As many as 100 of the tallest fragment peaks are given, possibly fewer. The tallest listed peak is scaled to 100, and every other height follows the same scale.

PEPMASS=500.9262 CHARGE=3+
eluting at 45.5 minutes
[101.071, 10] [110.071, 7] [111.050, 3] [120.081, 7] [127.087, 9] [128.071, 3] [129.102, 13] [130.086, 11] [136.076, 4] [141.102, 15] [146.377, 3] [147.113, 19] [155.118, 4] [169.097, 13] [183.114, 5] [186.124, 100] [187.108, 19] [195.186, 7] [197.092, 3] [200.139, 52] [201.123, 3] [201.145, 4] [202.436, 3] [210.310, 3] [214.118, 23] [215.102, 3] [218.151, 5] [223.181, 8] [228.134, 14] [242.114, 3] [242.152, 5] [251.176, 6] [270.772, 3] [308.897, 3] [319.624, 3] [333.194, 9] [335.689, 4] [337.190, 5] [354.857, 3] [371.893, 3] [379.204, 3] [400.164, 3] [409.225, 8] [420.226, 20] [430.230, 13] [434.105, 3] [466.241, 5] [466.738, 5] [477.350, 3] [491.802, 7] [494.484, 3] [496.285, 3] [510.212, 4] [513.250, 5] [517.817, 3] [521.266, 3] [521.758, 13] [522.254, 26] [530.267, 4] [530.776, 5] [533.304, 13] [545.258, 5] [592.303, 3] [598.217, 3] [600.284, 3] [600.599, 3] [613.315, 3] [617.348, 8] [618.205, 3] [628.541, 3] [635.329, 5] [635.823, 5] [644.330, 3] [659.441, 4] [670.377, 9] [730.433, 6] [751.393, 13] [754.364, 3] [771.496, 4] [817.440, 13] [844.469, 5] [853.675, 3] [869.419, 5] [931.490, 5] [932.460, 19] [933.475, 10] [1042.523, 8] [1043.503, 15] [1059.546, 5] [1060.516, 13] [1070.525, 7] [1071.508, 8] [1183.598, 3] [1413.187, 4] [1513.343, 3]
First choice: NVNIQN(deam)FHISWK
Confidence: probable, 85%
Close rivals: NVN(deam)IQNFHISWK (unlikely, 5%); NVNIQ(deam)NFHISWK (unlikely, 5%)
The doubt is over which residue is modified.
Theoretical neutral mass: 1499.7521 Da | Precursor error: +3.1 ppm | Matched intensity: 61% | Bonds covered: 9 of 11 | Source protein: Alpha-actinin-1 (ACTN1, P12814) | Location: 163-174 | Measured neutral mass: 1499.757 Da | Order not fixed by the main ion series: N1-V2, N3-I4
Peak identities (first sequence): 101.071 = immonium Q | 110.071 = immonium H | 120.081 = immonium F | 129.102 = y1-18 | 130.086 = y1-17 | 147.113 = y1 | 183.114 = int(IS-18) | 186.124 = a2 | 197.092 = b2-17 | 200.139 = int(NI-28) | 201.123 = int(IS) | 201.145 = int(NI-28) 13C | 214.118 = b2 | 228.134 = int(NI) | 242.152 = int(IQ) | 333.194 = y2 | 335.689 = y5(2+) | 400.164 = int(N(deam)FH) | 409.225 = y6(2+) | 420.226 = y3 | 466.738 = y7(2+) | 513.250 = int(N(deam)FHI) | 521.758 = y8-18(2+) | 522.254 = y8-17(2+) | 533.304 = y4 | 635.329 = y10-18(2+) | 635.823 = y10-17(2+) | 644.330 = y10(2+) | 670.377 = y5 | 817.440 = y6 | 932.460 = y7 | 1042.523 = y8-18 | 1043.503 = y8-17 | 1060.516 = y8
Likely interfering peptide: M(ox)LRLSLNIDPDAK (3+), giving 218.151 = y2 | 430.230 = y4 | 545.258 = y5 | 617.348 = b5 | 730.433 = b6 | 844.469 = b7

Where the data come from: The analysed material came from Homo sapiens. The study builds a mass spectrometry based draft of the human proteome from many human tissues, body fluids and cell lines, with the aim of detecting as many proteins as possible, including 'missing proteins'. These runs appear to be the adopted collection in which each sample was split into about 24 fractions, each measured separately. Digest: trypsin. The technique used to fragment the peptides was HCD.